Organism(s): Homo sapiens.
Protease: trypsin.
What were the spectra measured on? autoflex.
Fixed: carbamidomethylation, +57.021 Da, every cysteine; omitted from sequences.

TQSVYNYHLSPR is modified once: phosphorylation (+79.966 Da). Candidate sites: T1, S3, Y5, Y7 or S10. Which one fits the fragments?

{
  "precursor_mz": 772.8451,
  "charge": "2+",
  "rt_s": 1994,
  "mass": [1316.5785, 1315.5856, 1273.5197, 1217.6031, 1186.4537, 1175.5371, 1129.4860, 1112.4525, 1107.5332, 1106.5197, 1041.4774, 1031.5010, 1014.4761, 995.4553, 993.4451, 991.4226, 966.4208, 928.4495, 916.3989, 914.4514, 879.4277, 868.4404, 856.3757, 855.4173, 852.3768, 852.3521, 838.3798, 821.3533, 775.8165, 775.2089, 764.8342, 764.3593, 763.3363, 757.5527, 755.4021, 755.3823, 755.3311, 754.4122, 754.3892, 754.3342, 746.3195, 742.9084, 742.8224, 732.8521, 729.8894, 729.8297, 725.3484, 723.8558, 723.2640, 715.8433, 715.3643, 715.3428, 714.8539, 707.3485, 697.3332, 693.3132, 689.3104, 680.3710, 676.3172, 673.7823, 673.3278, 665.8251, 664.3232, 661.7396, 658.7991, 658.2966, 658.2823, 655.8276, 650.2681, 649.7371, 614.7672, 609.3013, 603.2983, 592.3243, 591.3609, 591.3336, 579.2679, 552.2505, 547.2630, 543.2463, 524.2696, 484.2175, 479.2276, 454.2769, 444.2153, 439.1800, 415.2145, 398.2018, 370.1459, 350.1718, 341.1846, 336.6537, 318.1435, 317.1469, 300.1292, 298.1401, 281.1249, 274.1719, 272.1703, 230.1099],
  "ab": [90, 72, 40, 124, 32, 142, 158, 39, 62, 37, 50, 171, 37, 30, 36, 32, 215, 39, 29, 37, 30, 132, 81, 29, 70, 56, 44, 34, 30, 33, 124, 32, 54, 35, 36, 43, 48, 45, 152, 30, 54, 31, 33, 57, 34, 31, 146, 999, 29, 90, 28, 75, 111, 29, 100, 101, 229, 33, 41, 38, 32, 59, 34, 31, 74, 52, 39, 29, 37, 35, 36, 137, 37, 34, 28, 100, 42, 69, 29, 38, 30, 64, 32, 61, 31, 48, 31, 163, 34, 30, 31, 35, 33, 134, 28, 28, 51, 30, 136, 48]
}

Answer: S10 (TQSVYNYHLS(ph)PR). Take y4 at 552.2505, y5 at 689.3104 and b7 at 856.3757: this evidence fits S10 and not Y7. S10 accounts for y5 at 689.3104, b6 at 693.3132 and y7 at 966.4208, which Y5 cannot do. Looking at y5 at 689.3104, y7 at 966.4208 and y8 at 1129.4860, the match is with S10, not with S3.

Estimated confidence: 99%
Explained peaks: 230.11: b2, 272.17: y2, 317.15: b3, 350.17: int. SVY, 398.20: b4-H2O, 454.28: y4-H3PO4, 552.25: y4, 579.27: b5, 591.33: y5-H3PO4, 609.30: y10-H3PO4++, 614.77: y9++, 658.30: y10++, 658.80: y10++ iso1, 673.33: y11-H3PO4++, 689.31: y5, 693.31: b6, 723.86: prec-H3PO4++, 754.39: y6-H3PO4, 838.38: b7-H2O, 852.38: y6, 856.38: b7, 868.44: y7-H3PO4, 966.42: y7, 993.45: b8, 1031.50: y8-H3PO4, 1106.52: b9, 1112.45: y8-NH3, 1129.49: y8, 1175.54: b10-H3PO4, 1217.60: y10-H3PO4, 1273.52: b10, 1315.59: y10, 1316.58: y10 iso1